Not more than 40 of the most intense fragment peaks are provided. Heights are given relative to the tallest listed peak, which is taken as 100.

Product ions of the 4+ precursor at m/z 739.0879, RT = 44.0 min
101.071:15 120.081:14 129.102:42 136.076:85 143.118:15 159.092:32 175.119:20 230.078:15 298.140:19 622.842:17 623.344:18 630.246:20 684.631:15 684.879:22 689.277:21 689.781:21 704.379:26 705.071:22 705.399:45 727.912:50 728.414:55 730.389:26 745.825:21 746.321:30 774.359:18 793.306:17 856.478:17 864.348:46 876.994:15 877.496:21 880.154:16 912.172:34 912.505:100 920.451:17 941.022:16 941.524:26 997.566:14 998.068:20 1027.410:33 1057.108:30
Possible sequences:
1) TARDFLTDTVDNIIC(+71.04)DDAETTEHMR	35%
Neutral mass: 2952.322 Da
Peak assignments:
| m/z | ion |
|---|---|
| 175.119 | y1 |
| 774.359 | y6 |
| 689.781 | y11^2 |
| 746.321 | y12^2 |
| 704.379 | b6 |
| 920.451 | b8 |
| 120.081 | immonium F |

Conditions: The origin of the sample is Akkermansia muciniphila ATCC BAA-835. Sample conditions: strain: MucT (ATCC BAA-835); material: cells; medium: basal medium; treatment: vehicle control; time: 12 h. Digestion was done with trypsin. Fragmentation: HCD; instrument: Orbitrap Exploris 480.